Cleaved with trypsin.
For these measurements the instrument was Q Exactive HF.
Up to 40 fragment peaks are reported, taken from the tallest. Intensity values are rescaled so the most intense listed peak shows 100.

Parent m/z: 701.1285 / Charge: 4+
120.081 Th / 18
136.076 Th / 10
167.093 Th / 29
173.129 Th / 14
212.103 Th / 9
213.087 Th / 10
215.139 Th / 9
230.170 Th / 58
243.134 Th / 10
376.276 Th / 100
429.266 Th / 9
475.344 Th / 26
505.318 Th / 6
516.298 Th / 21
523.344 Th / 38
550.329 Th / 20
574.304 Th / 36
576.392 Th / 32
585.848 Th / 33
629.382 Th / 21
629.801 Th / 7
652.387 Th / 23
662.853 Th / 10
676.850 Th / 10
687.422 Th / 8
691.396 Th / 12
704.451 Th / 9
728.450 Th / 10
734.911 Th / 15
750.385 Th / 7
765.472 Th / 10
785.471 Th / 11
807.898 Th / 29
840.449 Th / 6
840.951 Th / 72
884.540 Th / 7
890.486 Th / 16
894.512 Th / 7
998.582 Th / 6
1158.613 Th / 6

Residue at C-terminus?
Lysine (K).

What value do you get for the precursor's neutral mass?
Multiplying (m/z − 1.00728) by 4 gives a neutral mass of 2800.485 Da.

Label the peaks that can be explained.
376.28: y1, 475.34: y2, 576.39: y3, 704.45: y4, 429.27: b3, 516.30: b4, 629.38: b5, 728.45: b6, 785.47: b7, 884.54: b8, 998.58: b9, 1158.61: b10, 676.85: b11 2+, 750.39: b12 2+, 807.90: b13 2+, 687.42: y4-NH3, 585.85: y9-NH3 2+, 213.09: internal-DP, 120.08: imm. F, 230.17: intact tag

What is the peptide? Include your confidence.
[TMT6plex]-AGASIVGVNC[Carbamidomethyl]H[Carbamidomethyl]FDPSVSLQTVK[TMT6plex], 0.90

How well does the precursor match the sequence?
The error is -3.5 ppm, given a calculated m/z of 701.1310.

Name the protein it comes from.
Betaine--homocysteine S-methyltransferase 1 (Bhmt, O35490), residues 208 to 229.

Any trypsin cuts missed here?
Zero.

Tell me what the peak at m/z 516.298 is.
Identity of m/z 516.298: b4 - the first 4 residues (AGAS), charge 1+.